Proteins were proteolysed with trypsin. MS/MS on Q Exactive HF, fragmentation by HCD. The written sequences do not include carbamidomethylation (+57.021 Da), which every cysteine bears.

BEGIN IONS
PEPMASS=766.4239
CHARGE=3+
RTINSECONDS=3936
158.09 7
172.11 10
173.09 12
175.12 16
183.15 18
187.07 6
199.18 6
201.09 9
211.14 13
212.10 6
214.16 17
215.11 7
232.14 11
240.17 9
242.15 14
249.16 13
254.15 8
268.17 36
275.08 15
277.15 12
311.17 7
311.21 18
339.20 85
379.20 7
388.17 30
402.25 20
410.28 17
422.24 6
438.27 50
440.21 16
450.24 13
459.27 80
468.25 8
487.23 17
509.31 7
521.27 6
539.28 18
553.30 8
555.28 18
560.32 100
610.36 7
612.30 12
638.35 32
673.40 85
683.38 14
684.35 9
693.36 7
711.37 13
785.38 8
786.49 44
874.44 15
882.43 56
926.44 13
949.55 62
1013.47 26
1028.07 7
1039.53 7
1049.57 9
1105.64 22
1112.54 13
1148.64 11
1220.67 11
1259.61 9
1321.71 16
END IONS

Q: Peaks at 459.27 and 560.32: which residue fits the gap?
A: The spacing comes out at 101.05. That corresponds to threonine (T), residue mass 101.05.

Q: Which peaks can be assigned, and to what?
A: 175.12 y1 | 232.14 y2 | 402.25 y4 | 459.27 y5 | 560.32 y6 | 673.40 y7 | 786.49 y8 | 949.55 y9 | 1105.64 y11 | 1220.67 y12 | 1321.71 y13 | 201.09 b2 | 468.25 b5 | 539.28 b6 | 638.35 b7 | 158.09 y1-NH3 | 215.11 y2-NH3 | 450.24 b5-H2O | 521.27 b6-H2O | 173.09 a2 | 610.36 a7 | 183.15 PL-CO internal | 211.14 PL internal | 214.16 LQ-CO internal | 242.15 LQ internal | 249.16 YL-CO internal | 268.17 PGL internal | 277.15 YL internal | 339.20 PLQ internal | 438.27 VPLQ internal | 555.28 PLQTD internal | 612.30 PLQTDG internal

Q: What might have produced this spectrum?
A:
#1 AEPGLAVPLQTDGVYLITGGLGR [confident]